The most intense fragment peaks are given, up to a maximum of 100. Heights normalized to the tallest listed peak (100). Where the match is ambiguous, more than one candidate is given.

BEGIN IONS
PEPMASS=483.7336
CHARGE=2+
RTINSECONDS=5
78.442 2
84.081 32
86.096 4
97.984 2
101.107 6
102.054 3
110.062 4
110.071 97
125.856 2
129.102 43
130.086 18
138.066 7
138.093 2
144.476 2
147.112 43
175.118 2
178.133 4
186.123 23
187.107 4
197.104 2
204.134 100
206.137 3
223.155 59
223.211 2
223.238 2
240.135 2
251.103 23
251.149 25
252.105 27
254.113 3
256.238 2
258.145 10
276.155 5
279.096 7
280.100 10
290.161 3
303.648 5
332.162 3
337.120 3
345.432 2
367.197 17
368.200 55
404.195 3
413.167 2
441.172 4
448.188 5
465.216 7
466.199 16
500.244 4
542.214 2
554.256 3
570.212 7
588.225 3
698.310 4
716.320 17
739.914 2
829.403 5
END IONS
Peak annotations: 147.112 y1, 276.155 y2, 500.244 y4, 716.320 y6, 829.403 y7, 251.149 b2, 554.256 b5, 129.102 y1-18, 130.086 y1-17, 258.145 y2-18, 698.310 y6-18, 223.155 a2, 441.172 internal SESH, 84.081 immonium K-17, 86.096 immonium L/I, 101.107 immonium K, 102.054 immonium E, 110.071 immonium H
Assignment: HISESHEK, 99%
PTMs: none; Calculated monoisotopic mass: 965.4567 Da; Error: -4.1 ppm; Explained intensity: 50%; Bonds covered: 6 of 7; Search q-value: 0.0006; Protein match: Pericentriolar material 1 protein (PCM1, Q15154); Location: 1433-1440; Organism: Homo sapiens

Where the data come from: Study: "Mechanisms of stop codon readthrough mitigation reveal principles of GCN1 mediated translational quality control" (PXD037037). The study covers Caenorhabditis elegans and Homo sapiens. Proteolysis was carried out with trypsin. Instrument: Q Exactive HF (fragmentation by HCD).